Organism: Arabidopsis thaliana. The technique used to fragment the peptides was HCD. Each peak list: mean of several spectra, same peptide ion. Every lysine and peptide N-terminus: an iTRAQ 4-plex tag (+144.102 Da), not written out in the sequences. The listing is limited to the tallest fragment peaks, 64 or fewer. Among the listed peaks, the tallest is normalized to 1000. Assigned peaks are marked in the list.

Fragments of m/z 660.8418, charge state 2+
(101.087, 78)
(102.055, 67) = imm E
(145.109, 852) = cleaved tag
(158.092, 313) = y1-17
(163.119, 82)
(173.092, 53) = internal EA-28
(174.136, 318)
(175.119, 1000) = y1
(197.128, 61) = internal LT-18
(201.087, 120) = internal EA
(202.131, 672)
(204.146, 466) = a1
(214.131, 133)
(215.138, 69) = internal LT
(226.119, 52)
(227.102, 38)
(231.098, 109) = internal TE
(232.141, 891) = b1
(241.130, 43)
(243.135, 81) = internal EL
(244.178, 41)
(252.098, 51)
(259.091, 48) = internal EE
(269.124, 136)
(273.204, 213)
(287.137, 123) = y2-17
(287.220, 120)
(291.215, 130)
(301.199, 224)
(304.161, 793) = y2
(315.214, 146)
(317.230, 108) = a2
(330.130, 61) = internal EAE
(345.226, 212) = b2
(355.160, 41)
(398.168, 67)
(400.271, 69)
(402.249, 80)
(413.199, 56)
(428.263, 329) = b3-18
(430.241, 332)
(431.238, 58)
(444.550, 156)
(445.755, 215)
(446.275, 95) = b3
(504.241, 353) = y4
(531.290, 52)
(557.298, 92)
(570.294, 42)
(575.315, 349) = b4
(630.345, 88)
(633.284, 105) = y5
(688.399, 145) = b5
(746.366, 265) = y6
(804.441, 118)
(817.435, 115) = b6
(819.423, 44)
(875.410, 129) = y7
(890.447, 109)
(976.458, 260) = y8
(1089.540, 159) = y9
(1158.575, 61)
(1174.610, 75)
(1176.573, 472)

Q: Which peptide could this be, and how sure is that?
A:
#1 SLTELEAEER (99%)

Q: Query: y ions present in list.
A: y1, y2, y4, y5, y6, y7, y8 and y9.

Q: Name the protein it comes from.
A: Protein translocase subunit SECA1, chloroplastic (SECA1, Q9SYI0), residues 646 to 655.